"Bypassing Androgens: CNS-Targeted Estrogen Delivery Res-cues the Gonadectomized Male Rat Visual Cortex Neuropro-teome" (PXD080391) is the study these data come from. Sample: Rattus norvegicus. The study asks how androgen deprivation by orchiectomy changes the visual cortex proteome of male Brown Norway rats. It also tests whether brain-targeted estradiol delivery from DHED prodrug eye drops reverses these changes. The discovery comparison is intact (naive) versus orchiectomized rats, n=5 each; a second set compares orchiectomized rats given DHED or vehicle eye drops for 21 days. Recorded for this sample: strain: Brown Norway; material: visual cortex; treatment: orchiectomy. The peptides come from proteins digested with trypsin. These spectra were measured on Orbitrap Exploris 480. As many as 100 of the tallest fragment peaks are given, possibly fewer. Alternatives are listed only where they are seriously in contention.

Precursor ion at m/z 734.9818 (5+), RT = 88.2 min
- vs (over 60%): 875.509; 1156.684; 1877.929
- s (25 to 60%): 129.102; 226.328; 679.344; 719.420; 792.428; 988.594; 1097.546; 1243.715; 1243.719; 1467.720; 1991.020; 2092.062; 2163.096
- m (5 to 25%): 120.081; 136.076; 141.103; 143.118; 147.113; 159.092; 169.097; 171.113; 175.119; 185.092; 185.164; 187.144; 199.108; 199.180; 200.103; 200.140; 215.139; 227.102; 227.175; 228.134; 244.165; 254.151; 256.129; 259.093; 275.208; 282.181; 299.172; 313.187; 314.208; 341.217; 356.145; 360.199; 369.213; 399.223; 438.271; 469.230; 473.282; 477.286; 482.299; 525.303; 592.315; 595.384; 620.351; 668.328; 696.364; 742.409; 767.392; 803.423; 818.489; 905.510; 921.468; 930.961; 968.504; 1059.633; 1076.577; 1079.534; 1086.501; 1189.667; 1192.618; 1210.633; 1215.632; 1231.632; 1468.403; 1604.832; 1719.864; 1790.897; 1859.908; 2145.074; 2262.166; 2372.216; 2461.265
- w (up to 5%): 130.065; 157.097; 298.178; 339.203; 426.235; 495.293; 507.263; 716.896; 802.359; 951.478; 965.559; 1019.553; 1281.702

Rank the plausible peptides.
QSKPVTTPEEIAQVATISAN[Deamidated]GDKDIGNIISDAMKK (confidence 95%)

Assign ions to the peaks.
y1-H2O 129.102
y1 147.113
y2 275.208
PVT internal 298.178
AQV internal 299.172
SKP internal 313.187
IIS internal 314.208
NII internal 341.217
PEE internal 356.145
PVTT internal 399.223
PEEI internal 469.230
y4 477.286
y5 592.315
PEEIAQ internal 668.328
y6 679.344
b13-H2O++ 696.364
y13++ 716.896
b7 742.409
y7 792.428
y8 905.510
y18-NH3++ 930.961
b9-NH3 951.478
b9 968.504
y9 1019.553
y10 1076.577
b10-H2O 1079.534
b10 1097.546
y11 1189.667
b11-H2O 1192.618
b11 1210.633
y15 1604.832
y16 1719.864
y17 1790.897
y18-H2O 1859.908
y18 1877.929
y19 1991.020
y20 2092.062
y21-H2O 2145.074
y21 2163.096
y22 2262.166
y23-H2O 2372.216
y24 2461.265

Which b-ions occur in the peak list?
b7, b9, b10 and b11.

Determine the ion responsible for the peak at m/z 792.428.
The peak at m/z 792.428 is the ion y7, which here means the last 7 residues (ISDAMKK), charge 1+.

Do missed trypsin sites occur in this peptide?
2: after K23 and K34.